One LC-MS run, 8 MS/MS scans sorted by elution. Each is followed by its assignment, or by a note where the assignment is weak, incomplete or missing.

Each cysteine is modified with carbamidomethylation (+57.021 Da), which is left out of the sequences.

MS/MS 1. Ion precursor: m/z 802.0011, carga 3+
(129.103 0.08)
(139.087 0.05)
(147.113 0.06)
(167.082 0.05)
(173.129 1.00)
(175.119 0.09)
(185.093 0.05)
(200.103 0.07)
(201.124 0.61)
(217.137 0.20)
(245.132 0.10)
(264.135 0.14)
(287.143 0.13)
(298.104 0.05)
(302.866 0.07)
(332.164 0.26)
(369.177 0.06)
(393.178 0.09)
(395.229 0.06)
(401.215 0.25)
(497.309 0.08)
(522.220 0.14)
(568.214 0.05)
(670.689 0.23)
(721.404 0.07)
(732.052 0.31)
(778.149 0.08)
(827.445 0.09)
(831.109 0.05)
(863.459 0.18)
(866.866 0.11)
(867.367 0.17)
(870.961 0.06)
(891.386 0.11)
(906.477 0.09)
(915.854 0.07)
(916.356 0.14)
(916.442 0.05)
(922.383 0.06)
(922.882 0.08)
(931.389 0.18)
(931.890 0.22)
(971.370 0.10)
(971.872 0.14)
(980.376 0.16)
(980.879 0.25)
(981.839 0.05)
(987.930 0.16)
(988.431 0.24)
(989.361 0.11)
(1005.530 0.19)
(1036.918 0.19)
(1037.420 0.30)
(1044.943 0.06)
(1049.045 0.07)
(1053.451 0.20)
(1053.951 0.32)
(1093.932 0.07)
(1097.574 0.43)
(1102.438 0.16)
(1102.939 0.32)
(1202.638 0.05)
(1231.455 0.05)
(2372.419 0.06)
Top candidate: SLMLENTECHSIYEES(ph)PER (firm, 99%)
PTMs: phosphorylation on S16
Monoisotopic mass: 2402.9760 Da
Cleavages seen: 9 of 18
What each peak is: a(2) (173.129) | y(1) (175.119) | b(2) (201.124) | int(LM-CO) (217.137) | int(LM) (245.132) | b(3) (332.164) | y(3) (401.215) | y(4) (568.214) | y(14)-H3PO4^2+ (866.866) | y(14)-H3PO4^2+ 13C (867.367) | y(7)-H3PO4 (891.386) | y(14)^2+ (915.854) | y(14)^2+ 13C (916.356) | y(15)-H3PO4^2+ (931.389) | y(15)-H3PO4^2+ 13C (931.890) | y(15)^2+ (980.376) | y(15)^2+ 13C (980.879) | y(16)-H3PO4^2+ (987.930) | y(16)-H3PO4^2+ 13C (988.431) | y(7) (989.361) | y(16)^2+ (1036.918) | y(16)^2+ 13C (1037.420) | y(17)-H3PO4^2+ (1053.451) | y(17)-H3PO4^2+ 13C (1053.951) | y(17)-NH3^2+ (1093.932) | y(8) (1102.438)

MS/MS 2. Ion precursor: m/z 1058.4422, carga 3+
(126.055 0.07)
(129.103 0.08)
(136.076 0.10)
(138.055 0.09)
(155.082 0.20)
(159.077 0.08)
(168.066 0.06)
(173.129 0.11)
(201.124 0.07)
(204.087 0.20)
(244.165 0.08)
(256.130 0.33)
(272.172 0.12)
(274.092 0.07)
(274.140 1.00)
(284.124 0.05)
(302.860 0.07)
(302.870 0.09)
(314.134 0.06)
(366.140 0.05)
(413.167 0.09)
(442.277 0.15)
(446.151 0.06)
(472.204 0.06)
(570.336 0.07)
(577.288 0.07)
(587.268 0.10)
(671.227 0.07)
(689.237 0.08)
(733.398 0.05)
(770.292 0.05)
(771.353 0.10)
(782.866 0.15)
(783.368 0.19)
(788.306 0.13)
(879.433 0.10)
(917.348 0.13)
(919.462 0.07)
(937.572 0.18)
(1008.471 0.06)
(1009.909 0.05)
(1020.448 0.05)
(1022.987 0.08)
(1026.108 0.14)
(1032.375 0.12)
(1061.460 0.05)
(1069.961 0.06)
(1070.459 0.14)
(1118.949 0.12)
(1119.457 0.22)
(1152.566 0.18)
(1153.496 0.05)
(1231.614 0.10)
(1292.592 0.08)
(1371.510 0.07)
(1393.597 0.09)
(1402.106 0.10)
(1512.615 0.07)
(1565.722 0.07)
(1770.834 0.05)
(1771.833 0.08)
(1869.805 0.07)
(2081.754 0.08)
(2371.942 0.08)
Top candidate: DGGSEDQVEDPALS(ph)EPGEEPQRPSPSEPGT (good, 90%)
PTMs: phosphorylation on S14
Monoisotopic mass: 3172.2994 Da
Cleavages seen: 10 of 29
What each peak is: y(2)-H2O (159.077) | y(3)-H2O (256.130) | y(3) (274.140) | int(DPA) (284.124) | int(PSE) (314.134) | int(EDPA) (413.167) | b(5) (446.151) | y(5)-H2O (472.204) | y(6) (587.268) | b(7)-H2O (671.227) | b(7) (689.237) | b(8)-H2O (770.292) | y(8) (771.353) | y(15)^2+ (782.866) | y(15)^2+ 13C (783.368) | b(8) (788.306) | b(9) (917.348) | b(10) (1032.375) | y(11) (1152.566)

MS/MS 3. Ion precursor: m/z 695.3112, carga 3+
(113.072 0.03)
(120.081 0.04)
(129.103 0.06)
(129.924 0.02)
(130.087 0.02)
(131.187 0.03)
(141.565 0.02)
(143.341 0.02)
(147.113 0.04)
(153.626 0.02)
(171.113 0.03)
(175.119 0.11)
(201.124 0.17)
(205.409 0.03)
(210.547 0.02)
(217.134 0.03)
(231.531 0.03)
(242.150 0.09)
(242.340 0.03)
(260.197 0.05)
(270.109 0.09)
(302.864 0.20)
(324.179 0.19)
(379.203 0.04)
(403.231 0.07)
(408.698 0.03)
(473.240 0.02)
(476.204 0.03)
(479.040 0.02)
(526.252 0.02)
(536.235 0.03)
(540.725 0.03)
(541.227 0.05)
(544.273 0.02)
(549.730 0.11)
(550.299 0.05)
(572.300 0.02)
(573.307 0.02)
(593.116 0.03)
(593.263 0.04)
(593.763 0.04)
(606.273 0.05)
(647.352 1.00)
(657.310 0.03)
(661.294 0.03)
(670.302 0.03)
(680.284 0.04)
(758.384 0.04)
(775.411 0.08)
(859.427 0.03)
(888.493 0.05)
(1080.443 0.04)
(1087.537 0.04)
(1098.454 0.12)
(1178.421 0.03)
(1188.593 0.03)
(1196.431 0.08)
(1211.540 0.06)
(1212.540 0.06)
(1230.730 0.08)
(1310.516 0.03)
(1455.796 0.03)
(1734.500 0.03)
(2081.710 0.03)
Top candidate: S(ph)AECLHTTSELQPFLDR (good, 85%); else SAECLHT(ph)TSELQPFLDR (speculative, 5%); else SAECLHTT(ph)SELQPFLDR (speculative, 5%)
These differ only in where the modification sits.
PTMs: phosphorylation on S1
Monoisotopic mass: 2082.9082 Da
Cleavages seen: 6 of 16
What each peak is (first sequence): F immonium (120.081) | y(1) (175.119) | int(LQ) (242.150) | b(3)-H3PO4 (270.109) | y(5)^2+ (324.179) | y(6)-H2O^2+ (379.203) | y(3) (403.231) | int(PFLD) (473.240) | y(9)-NH3^2+ (544.273) | b(10)-H3PO4^2+ (549.730) | y(4) (550.299) | b(11)-H3PO4^2+ (606.273) | y(5) (647.352) | b(12)-H3PO4^2+ (670.302) | b(6)-H3PO4 (680.284) | y(6)-NH3 (758.384) | y(6) (775.411) | y(7) (888.493) | y(9)-NH3 (1087.537) | b(10)-H3PO4 (1098.454) | b(10)-H2O (1178.421) | y(10)-NH3 (1188.593) | b(10) (1196.431) | b(11)-H3PO4 (1211.540) | b(11)-H3PO4 13C (1212.540)

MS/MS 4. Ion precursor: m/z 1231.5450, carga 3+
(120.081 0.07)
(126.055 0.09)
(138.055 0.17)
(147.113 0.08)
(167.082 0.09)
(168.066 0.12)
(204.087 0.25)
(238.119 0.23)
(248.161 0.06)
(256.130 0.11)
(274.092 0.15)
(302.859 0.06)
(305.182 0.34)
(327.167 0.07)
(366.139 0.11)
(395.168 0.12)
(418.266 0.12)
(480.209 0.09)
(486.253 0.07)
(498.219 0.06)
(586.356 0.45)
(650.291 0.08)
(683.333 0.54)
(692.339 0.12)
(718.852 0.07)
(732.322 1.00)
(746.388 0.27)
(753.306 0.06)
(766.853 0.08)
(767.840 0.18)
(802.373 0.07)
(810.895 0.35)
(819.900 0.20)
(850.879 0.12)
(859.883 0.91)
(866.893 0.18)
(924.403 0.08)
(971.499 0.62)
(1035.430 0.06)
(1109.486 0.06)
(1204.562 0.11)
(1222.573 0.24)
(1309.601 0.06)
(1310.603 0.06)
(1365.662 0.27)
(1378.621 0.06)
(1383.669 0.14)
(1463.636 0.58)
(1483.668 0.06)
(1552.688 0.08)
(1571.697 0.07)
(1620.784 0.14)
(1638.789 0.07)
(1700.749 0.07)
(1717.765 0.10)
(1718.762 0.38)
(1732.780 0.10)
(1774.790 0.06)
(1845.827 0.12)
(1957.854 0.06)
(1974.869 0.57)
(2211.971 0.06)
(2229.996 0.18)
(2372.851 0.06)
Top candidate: (ac)-AEPSAATQSHSISSSSFGAEPSAPGGGGS(ph)PGACPALGTK (good, 90%)
PTMs: acetylation on the N-terminus and phosphorylation on S29
Monoisotopic mass: 3691.6098 Da
Cleavages seen: 18 of 38
What each peak is: F immonium (120.081) | y(1) (147.113) | int(PSA-H2O) (238.119) | y(2) (248.161) | int(PSA) (256.130) | y(3) (305.182) | int(PSAA) (327.167) | y(4) (418.266) | b(5)-H2O (480.209) | y(10)^2+ (486.253) | b(5) (498.219) | y(6) (586.356) | y(16)-H3PO4^2+ (683.333) | y(17)-H3PO4^2+ (718.852) | y(16)^2+ (732.322) | y(7) (746.388) | y(17)^2+ (767.840) | y(19)-H3PO4^2+ (810.895) | b(17)-NH3^2+ (850.879) | y(19)^2+ (859.883) | y(20)^2+ (924.403) | y(10) (971.499) | b(11) (1109.486) | b(12)-H2O (1204.562) | b(12) (1222.573) | b(13) (1309.601) | b(13) 13C (1310.603) | y(16)-H3PO4 (1365.662) | b(14)-H2O (1378.621) | y(16) (1463.636) | b(15) (1483.668) | b(16)-H2O (1552.688) | y(19)-H3PO4 (1620.784) | b(17)-NH3 (1700.749) | b(17) (1717.765) | y(19) (1718.762) | b(18) (1774.790) | b(19) (1845.827) | b(20)-NH3 (1957.854) | b(20) (1974.869) | b(23)-H2O (2211.971) | b(23) (2229.996)

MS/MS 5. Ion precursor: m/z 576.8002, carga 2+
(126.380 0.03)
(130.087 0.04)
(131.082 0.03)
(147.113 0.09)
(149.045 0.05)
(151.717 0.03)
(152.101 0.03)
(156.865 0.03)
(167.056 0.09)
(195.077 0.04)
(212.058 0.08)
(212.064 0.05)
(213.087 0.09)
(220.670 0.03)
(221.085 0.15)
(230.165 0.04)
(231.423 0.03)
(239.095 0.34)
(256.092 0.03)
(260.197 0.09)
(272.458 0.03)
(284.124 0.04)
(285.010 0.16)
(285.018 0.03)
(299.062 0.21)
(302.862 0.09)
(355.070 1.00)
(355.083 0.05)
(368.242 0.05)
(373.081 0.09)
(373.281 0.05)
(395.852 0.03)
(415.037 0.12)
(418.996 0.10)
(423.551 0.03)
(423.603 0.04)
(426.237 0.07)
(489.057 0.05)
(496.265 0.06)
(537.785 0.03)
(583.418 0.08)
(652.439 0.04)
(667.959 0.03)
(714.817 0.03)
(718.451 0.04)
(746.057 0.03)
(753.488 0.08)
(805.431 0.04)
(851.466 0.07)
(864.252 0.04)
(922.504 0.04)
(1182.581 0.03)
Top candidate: (ac)-TSATS(ph)PIILK (good, 95%)
PTMs: acetylation on the N-terminus and phosphorylation on S5
Monoisotopic mass: 1151.5839 Da
Cleavages seen: 6 of 9
What each peak is: y(1)-NH3 (130.087) | y(1) (147.113) | b(2)-H2O (213.087) | y(2) (260.197) | b(3)-H2O (284.124) | y(3) (373.281) | y(7)^2+ (426.237) | y(9)-H2O^2+ (496.265) | y(5) (583.418) | y(6)-H3PO4 (652.439) | y(7)-H3PO4 (753.488) | y(7) (851.466) | y(8) (922.504)

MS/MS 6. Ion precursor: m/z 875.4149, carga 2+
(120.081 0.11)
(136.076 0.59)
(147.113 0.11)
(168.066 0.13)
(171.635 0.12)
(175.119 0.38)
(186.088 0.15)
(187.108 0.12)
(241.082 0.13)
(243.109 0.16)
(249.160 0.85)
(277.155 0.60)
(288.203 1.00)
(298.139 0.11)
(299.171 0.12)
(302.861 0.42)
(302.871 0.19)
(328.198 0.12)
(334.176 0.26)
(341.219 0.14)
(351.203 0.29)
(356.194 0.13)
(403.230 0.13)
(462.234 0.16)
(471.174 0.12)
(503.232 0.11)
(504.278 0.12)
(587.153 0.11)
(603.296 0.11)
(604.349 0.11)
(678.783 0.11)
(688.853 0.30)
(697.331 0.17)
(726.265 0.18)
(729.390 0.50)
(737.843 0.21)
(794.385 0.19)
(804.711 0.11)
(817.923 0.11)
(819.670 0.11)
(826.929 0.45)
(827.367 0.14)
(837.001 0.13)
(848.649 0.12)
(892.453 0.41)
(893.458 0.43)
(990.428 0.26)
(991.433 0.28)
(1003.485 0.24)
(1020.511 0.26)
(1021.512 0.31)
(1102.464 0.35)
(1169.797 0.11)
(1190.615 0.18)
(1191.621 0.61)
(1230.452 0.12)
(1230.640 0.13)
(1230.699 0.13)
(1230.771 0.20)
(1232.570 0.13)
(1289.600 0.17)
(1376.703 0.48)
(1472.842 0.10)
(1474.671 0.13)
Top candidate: YLGQGLQYGS(ph)VTDLR (firm, 98%)
PTMs: phosphorylation on S10
Monoisotopic mass: 1748.8135 Da
Cleavages seen: 9 of 14
What each peak is: Y immonium (136.076) | y(1) (175.119) | int(GQG) (243.109) | a(2) (249.160) | b(2) (277.155) | y(2) (288.203) | int(LGQ) (299.171) | b(3) (334.176) | int(LGQG) (356.194) | y(3) (403.230) | b(4) (462.234) | y(4) (504.278) | y(7)-H3PO4 (729.390) | y(7) (827.367) | y(8)-H3PO4 (892.453) | y(8)-H3PO4 13C (893.458) | y(8) (990.428) | y(8) 13C (991.433) | y(9)-H3PO4 (1020.511) | y(9)-H3PO4 13C (1021.512) | y(11)-H3PO4 (1190.615)

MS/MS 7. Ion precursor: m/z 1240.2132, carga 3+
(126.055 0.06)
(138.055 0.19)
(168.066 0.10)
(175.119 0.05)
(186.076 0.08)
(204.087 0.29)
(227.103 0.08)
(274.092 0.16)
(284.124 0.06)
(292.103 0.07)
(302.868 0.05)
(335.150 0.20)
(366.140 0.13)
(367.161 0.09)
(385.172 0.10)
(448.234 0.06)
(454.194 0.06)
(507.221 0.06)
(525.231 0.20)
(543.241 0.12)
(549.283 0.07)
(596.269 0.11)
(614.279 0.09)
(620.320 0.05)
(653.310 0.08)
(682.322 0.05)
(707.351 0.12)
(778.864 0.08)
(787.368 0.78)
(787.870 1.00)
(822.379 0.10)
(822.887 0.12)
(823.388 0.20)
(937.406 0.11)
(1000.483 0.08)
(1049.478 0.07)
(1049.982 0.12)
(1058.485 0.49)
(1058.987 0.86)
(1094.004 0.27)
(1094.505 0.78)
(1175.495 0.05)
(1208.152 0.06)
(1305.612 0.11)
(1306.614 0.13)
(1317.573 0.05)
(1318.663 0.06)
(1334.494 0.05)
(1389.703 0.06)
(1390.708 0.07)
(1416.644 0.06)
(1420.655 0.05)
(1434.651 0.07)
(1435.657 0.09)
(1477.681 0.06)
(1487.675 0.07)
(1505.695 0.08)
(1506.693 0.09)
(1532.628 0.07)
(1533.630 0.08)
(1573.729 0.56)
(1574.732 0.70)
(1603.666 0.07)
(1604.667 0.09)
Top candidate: LAS(ph)PSGSTSS(ph)GLEVVAPEGTSAPGGGPGTLDDSATICR (speculative, 15%); else LAS(ph)PSGSTS(ph)SGLEVVAPEGTSAPGGGPGTLDDSATICR (speculative, 15%); else LAS(ph)PSGS(ph)TSSGLEVVAPEGTSAPGGGPGTLDDSATICR (speculative, 10%); else LAS(ph)PS(ph)GSTSSGLEVVAPEGTSAPGGGPGTLDDSATICR (speculative, 10%)
These differ only in where the modification sits.
What each peak is (first sequence): y(1) (175.119) | int(PEG) (284.124) | y(2) (335.150) | int(PEGT) (385.172) | y(3) (448.234) | int(PEGTSA) (543.241) | y(4) (549.283) | y(11)-NH3^2+ (596.269) | y(5) (620.320) | y(12)^2+ (653.310) | y(6) (707.351) | y(16)^2+ (787.368) | y(16)^2+ 13C (787.870) | y(7) (822.379) | y(17)^2+ (822.887) | y(17)^2+ 13C (823.388) | y(8) (937.406) | y(22)-H2O^2+ (1049.478) | y(22)-NH3^2+ (1049.982) | y(22)^2+ (1058.485) | y(22)^2+ 13C (1058.987) | y(23)^2+ (1094.004) | y(12) (1305.612) | y(12) 13C (1306.614) | b(13) (1334.494) | b(15)-H3PO4 (1434.651) | b(15)-H3PO4 13C (1435.657) | b(16)-H3PO4 (1505.695) | b(16)-H3PO4 13C (1506.693) | b(15) (1532.628) | b(15) 13C (1533.630) | y(16) (1573.729) | y(16) 13C (1574.732) | b(16) (1603.666) | b(16) 13C (1604.667)

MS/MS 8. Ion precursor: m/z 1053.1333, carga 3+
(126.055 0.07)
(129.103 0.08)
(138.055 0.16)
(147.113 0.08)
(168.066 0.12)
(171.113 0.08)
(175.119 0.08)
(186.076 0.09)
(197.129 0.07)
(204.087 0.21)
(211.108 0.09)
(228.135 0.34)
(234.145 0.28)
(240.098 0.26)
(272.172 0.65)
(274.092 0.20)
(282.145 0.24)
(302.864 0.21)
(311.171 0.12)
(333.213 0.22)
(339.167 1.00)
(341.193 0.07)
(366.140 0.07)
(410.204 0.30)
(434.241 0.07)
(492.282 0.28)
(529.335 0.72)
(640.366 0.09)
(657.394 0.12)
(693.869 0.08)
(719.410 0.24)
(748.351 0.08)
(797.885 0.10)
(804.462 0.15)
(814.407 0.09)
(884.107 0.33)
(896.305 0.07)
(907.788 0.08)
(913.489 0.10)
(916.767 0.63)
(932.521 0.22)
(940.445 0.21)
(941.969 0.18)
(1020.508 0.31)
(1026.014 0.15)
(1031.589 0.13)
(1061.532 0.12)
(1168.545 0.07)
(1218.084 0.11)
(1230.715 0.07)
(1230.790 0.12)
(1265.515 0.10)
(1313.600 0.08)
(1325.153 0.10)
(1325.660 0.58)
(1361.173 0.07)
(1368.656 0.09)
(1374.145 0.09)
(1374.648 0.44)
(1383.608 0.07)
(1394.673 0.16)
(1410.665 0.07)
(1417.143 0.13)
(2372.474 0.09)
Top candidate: VQPPSPLPSSMDSNS(ph)S(ph)PEEVQFQPVVSK (speculative, 20%); else VQPPSPLPS(ph)SMDSNSS(ph)PEEVQFQPVVSK (speculative, 15%); else VQPPSPLPSSMDS(ph)NSS(ph)PEEVQFQPVVSK (speculative, 15%); else VQPPSPLPSS(ph)MDSNSS(ph)PEEVQFQPVVSK (speculative, 15%)
These differ only in where the modification sits.
What each peak is (first sequence): y(1)-H2O (129.103) | y(1) (147.113) | b(2)-NH3 (211.108) | b(2) (228.135) | y(2) (234.145) | int(PPS) (282.145) | y(3) (333.213) | int(QPPS) (410.204) | int(PPSPL) (492.282) | y(5) (529.335) | y(6)-NH3 (640.366) | y(6) (657.394) | y(12)^2+ (693.869) | b(7) (719.410) | y(7) (804.462) | y(8) (932.521) | y(9) (1031.589)

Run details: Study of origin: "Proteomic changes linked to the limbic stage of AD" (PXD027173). This one is from Homo sapiens. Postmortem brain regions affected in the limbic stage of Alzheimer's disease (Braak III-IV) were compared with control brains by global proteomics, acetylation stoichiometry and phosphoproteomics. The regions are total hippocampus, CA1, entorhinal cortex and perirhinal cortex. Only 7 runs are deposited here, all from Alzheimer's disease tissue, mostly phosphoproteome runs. Sample details: material: brain tissue, entorhinal cortex; clinical group: Alzheimer's disease (Braak stage III-IV); extract: Fe(III)-IMAC phosphopeptide enrichment. Protein digestion was performed with trypsin. Fragmentation was carried out by HCD, with Q Exactive HF as the instrument.